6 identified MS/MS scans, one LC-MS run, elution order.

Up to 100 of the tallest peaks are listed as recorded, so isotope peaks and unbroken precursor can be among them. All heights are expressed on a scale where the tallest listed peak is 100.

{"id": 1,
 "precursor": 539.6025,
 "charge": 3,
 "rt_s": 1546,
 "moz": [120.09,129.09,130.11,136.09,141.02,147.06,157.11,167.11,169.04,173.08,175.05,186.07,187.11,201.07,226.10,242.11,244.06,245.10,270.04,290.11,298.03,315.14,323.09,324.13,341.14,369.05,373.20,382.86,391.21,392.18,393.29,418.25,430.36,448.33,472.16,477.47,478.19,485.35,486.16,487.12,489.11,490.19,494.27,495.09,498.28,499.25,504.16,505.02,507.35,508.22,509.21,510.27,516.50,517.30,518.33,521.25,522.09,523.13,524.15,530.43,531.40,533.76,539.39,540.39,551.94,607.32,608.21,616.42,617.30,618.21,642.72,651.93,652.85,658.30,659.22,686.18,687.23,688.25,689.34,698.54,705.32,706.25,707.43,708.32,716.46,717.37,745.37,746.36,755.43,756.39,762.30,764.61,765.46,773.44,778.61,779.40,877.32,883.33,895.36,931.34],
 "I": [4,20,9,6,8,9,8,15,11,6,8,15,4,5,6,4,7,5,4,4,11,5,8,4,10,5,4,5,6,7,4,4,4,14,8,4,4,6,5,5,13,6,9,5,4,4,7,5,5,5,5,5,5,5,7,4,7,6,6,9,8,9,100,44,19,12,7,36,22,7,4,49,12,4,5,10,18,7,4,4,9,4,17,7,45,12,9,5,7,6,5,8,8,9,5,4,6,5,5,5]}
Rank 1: ANEAEDELKKANER 99%
Fragment matches: y1 (175.05), y3 (418.25), y4 (489.11), y6 (745.37), y8(2+) (494.27), y9(2+) (551.94), y10(2+) (616.42), y11(2+) (651.93), y12(2+) (716.46), y13(2+) (773.44), b2 (186.07), b3 (315.14), y12-H2O(2+) (707.43), y4-NH3 or y12-H2O(3+) (472.16), y6 13C (746.36)

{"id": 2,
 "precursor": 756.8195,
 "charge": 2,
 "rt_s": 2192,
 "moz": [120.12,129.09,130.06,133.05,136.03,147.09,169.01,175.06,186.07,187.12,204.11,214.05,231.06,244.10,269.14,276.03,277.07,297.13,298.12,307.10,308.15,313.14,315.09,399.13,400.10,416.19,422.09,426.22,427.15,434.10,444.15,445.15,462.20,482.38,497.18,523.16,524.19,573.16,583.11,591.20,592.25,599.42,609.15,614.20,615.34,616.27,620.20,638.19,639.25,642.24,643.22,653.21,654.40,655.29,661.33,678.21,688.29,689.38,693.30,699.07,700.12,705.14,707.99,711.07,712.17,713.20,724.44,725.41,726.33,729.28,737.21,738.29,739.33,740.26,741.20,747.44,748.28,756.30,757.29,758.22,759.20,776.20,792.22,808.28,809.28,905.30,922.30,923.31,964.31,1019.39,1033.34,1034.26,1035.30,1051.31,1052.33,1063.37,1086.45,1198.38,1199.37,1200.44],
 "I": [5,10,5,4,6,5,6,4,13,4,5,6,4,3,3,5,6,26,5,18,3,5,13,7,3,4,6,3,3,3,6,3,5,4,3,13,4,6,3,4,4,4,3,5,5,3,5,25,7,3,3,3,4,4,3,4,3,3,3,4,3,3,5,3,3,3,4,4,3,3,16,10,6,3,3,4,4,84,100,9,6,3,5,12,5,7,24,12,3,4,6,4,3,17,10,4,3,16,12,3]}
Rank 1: EGQFENAVDTDC[Carbamidomethyl]K 99%
Fragment matches: y1 (147.09), y2 (307.10), y3 (422.09), y4 (523.16), y5 (638.19), y6 (737.21), y7 (808.28), y8 (922.30), y9 (1051.31), y10 (1198.38), b3 (315.09), b4 (462.20), b5 (591.20), b6 (705.14), b7 (776.20), y1-H2O (129.09), y5-H2O (620.20), y8-NH3 (905.30), y9-H2O (1033.34), b2-H2O (169.01), b3-H2O (297.13), b4-H2O (444.15), b5-H2O (573.16), a4 (434.10), F immonium (120.12), y4 13C (524.19), y5 13C (639.25), y6 13C (738.29), y7 13C (809.28), y8 13C (923.31), y9 13C (1052.33), y10 13C (1199.37)

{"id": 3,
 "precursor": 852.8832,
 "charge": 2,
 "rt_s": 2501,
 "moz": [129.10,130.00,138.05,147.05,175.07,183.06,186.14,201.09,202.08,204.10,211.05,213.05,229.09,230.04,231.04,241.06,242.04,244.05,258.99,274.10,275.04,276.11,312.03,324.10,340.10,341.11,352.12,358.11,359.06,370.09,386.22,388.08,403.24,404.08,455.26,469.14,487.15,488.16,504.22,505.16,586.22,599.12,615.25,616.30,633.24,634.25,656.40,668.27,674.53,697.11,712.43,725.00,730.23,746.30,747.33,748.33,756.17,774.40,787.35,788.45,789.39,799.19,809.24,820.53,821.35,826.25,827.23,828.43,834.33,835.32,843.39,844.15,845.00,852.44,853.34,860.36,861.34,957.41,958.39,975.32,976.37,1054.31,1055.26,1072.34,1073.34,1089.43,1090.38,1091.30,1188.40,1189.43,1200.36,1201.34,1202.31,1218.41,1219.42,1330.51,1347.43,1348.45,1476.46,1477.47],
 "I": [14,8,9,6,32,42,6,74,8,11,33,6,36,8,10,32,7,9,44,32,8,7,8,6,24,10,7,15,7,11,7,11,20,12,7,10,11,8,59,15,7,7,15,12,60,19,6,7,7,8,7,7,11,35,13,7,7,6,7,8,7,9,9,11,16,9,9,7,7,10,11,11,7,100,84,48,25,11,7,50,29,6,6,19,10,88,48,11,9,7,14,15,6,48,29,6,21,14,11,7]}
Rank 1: EVEEENDNLETEVR 99%
Fragment matches: y1 (175.07), y2 (274.10), y3 (403.24), y4 (504.22), y5 (633.24), y6 (746.30), y7 (860.36), y8 (975.32), y9 (1089.43), y10 (1218.41), y11 (1347.43), y12 (1476.46), y13(2+) (788.45), b2 (229.09), b3 (358.11), b4 (487.15), b6 (730.23), b9 (1072.34), b10 (1201.34), y5-H2O (615.25), y8-H2O (957.41), y11-NH3 (1330.51), b2-H2O (211.05), b3-H2O (340.10), b4-H2O (469.14), b5-NH3 (599.12), b7-H2O (827.23), b9-H2O (1054.31), b9-NH3 (1055.26), a2 (201.09), y4 13C (505.16), y5 13C (634.25), y6 13C (747.33), y7 13C (861.34), y8 13C (976.37), b9 13C (1073.34), y9 13C (1090.38), b10 13C (1202.31), y10 13C (1219.42), y11 13C (1348.45), y12 13C (1477.47)

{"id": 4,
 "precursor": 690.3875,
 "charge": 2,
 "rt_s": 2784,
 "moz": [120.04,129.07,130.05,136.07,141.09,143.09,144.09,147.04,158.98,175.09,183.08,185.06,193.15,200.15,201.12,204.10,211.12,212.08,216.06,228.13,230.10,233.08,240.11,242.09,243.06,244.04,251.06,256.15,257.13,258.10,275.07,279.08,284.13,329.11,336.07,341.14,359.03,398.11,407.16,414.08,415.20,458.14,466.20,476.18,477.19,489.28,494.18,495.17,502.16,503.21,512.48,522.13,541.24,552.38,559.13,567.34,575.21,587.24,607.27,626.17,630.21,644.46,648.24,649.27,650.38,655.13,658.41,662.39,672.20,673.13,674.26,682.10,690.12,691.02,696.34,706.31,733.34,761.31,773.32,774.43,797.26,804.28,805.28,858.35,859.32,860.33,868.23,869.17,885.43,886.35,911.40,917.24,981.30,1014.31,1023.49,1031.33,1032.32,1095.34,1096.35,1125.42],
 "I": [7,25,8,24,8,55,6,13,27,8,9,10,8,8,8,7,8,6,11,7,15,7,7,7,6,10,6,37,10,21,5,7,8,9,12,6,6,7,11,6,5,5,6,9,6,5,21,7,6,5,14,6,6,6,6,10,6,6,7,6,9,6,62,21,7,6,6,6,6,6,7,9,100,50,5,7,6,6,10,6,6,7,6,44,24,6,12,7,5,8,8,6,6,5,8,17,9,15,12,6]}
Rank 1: DLQHIVVQTAQK 99%
Fragment matches: y1 (147.04), y2 (275.07), y5 (575.21), y6 (674.26), y7 (773.32), y8 (886.35), y9 (1023.49), y9(2+) (512.48), b4 (494.18), b5 (607.27), b6 (706.31), y1-H2O (129.07), y2-NH3 (258.10), b2-H2O (211.12), b4-H2O (476.18), a2 (201.12), a4 (466.20), a3 or y3-NH3 (329.11), b4 13C (495.17), y7 13C (774.43)

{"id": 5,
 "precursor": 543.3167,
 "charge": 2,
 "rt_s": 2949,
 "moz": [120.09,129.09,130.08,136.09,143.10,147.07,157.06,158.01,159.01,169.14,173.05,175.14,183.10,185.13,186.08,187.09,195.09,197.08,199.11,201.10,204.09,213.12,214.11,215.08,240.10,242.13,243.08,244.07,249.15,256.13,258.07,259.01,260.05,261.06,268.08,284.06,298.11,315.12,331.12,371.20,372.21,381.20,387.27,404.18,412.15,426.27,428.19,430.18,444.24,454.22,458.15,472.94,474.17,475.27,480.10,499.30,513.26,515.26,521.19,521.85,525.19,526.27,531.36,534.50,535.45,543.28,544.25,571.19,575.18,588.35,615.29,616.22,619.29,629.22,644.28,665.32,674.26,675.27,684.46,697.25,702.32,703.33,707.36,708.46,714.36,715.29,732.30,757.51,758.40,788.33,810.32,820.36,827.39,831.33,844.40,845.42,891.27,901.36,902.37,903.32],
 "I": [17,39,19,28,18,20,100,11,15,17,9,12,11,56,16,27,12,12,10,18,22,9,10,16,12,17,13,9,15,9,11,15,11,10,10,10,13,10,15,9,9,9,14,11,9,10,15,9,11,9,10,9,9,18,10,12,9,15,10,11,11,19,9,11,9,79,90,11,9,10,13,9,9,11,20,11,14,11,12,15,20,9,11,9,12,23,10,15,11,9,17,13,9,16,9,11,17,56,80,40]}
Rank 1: ALGEAEAIIAK 99%
Fragment matches: y1 (147.07), y3 (331.12), y4 (444.24), y5 (515.26), y6 (644.28), y7 (715.29), y8 (844.40), y9 (901.36), b2 (185.13), b3 (242.13), b4 (371.20), b6 (571.19), y1-H2O (129.09), y4-H2O (426.27), a2 (157.06), a3 (214.11), parent-H2O(2+) (534.50)

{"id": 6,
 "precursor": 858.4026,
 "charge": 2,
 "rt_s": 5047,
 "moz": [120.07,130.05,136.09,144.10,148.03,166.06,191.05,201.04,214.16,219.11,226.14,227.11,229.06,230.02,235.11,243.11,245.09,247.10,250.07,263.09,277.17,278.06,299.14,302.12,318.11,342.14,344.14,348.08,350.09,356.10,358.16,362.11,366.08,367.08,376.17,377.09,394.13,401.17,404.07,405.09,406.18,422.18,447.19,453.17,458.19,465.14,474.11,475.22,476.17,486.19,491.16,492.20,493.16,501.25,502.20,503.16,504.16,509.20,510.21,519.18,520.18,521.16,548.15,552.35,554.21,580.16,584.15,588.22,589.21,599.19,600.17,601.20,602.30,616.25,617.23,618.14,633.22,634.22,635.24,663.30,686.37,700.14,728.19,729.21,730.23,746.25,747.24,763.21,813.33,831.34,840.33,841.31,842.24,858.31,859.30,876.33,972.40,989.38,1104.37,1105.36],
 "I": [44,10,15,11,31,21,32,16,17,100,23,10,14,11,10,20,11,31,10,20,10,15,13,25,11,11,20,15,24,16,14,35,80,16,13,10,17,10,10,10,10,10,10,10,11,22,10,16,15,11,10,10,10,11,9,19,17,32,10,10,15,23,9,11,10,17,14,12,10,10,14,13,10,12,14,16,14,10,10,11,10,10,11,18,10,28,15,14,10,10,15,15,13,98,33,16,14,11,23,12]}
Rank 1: GSVNYNQLIDFVM[Oxidation]AE 99%
Fragment matches: y1 (148.03), y2 (219.11), y3 (366.08), y4 (465.14), y7 (840.33), b4 (358.16), b5 (521.16), b6 (635.24), b7 (763.21), b8 (876.33), b9 (989.38), y2-H2O (201.04), y3-H2O (348.08), b3-H2O (226.14), b5-H2O (503.16), b6-H2O (617.23), b6-NH3 (618.14), b7-NH3 (746.25), b9-NH3 (972.40), F immonium (120.07), Y immonium (136.09), y3 13C (367.08), b7-NH3 13C (747.24)

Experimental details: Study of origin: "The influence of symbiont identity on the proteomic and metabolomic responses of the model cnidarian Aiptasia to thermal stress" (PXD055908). Species: Exaiptasia diaphana. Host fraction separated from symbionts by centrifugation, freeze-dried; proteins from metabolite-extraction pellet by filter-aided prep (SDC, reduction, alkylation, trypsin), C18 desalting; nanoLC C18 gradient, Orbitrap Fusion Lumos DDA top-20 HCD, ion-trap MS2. Conditions of this sample: material: host tissue fraction (symbionts removed). Cleavage enzyme: trypsin. Fragmentation: HCD; instrument: Orbitrap Fusion Lumos. MS2 resolution: low (0.5 m/z tolerance).